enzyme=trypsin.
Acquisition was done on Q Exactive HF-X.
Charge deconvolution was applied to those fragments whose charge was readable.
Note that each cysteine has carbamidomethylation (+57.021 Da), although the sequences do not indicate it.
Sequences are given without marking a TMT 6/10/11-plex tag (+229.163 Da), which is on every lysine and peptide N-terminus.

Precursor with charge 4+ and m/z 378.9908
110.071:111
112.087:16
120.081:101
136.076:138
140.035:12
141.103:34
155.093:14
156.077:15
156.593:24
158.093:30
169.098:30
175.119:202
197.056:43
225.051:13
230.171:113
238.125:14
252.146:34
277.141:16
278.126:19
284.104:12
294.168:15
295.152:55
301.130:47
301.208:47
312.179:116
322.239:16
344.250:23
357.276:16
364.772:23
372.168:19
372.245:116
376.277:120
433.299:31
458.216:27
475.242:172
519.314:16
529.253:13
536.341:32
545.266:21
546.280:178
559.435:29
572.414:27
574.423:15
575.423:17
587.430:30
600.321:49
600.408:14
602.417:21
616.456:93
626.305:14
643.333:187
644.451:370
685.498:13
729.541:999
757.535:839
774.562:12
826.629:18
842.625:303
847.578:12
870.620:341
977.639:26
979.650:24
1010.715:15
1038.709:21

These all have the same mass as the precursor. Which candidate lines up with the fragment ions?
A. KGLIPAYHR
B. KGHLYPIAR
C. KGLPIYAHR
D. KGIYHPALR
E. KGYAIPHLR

Choice A (KGLIPAYHR). Ion matches (b and y): 12 for A, 3 for B, 7 for C, 4 for D and 3 for E.

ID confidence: confident
Identified fragments: H immonium at 110.071, R-NH3 immonium at 112.087, Y immonium at 136.076, int PA-CO at 141.103, y2(2+) at 156.593, y1-NH3 at 158.093, int PA at 169.098, y1 at 175.119, intact tag at 230.171, y3(2+) at 238.125, y2-H2O at 294.168, y2-NH3 at 295.152, int YH at 301.130, y2 at 312.179, int AYH at 372.168, y3-NH3 at 458.216, y3 at 475.242, y4-NH3 at 529.253, y4 at 546.280, a1 at 559.435, b1 at 587.430, a2 at 616.456, y5-NH3 at 626.305, y5 at 643.333, b2 at 644.451, a3 at 729.541, b3 at 757.535, a4 at 842.625, b4 at 870.620, a6 at 1010.715, b6 at 1038.709